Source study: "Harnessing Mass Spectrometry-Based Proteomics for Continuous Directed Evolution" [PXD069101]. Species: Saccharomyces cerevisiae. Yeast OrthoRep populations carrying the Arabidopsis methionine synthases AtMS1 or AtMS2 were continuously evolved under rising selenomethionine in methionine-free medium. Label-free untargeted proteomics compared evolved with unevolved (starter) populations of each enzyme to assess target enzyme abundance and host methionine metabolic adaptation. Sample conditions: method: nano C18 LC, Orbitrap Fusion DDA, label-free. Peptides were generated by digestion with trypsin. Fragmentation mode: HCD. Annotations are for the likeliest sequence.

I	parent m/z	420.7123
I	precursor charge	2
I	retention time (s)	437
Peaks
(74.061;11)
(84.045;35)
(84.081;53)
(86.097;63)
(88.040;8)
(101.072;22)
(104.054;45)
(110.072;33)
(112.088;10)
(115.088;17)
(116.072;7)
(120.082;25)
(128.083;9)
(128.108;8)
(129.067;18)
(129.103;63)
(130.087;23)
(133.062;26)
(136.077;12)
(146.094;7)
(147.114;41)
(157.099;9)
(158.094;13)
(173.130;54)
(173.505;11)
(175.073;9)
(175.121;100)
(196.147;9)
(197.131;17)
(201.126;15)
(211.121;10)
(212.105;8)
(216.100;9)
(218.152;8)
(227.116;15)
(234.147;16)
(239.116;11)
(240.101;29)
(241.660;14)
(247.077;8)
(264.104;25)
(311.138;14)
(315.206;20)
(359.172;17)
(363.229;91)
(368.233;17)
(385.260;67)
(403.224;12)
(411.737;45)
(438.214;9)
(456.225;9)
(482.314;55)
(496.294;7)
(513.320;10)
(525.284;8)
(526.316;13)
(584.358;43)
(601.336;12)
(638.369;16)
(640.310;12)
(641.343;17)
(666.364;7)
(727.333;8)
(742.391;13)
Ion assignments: 86.097 imm. L/I | 129.103 y1-H2O+ | 173.130 a2+ | 84.081 imm. K-NH3 | 147.114 y1+ | 84.045 imm. Q-NH3 | 130.087 y1-NH3+ | 101.072 imm. Q | 234.147 y2+ | 201.126 b2+ | 136.077 imm. Y | 88.040 imm. D | 727.333 y6+
Candidate: ISQYDSK, probability 0.85
Elemental formula: C36H57N9O14 | Matched intensity: 29% | Protein: Ubiquinone biosynthesis monooxygenase COQ6, mitochondrial (COQ6, P53318) | Measured neutral mass: 839.410 Da